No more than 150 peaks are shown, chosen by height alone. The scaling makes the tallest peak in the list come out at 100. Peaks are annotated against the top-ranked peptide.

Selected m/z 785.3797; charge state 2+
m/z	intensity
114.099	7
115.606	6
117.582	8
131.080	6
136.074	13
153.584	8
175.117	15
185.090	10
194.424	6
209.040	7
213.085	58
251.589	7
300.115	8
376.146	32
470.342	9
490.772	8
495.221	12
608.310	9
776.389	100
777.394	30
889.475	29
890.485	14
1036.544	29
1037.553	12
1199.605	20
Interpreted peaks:
y1 +R: 175.117
y6: 776.389
y7 +L: 889.475
y8 +F: 1036.544
y9 +Y: 1199.605
a2: 131.080
internal-SP: 185.090
internal-PD: 213.085
internal-SPD: 300.115
Imm-Y: 136.074
y6 iso1: 777.394
y7 iso1: 890.485
y8 iso1: 1037.553
Possible peptides:
1) ASPDYFLPEEFVR [90%]
Backbone bonds with an ion: 5 of 12 | Protein's organism: Nitrospira moscoviensis

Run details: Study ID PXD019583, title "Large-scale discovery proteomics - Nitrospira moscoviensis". Organism of origin: Nitrospira moscoviensis. Recorded for this sample: run type: fraction series; strain: M-1; genome: NZ_CP011801.1; material: cells; medium: NOB mineral salts medium with nitrite; setting: membrane bioreactor, steady state; extract: soluble protein fraction, high pH reversed-phase fractionated; fraction: high pH fraction 4. Cleaved with trypsin. For these measurements the instrument was Q Exactive.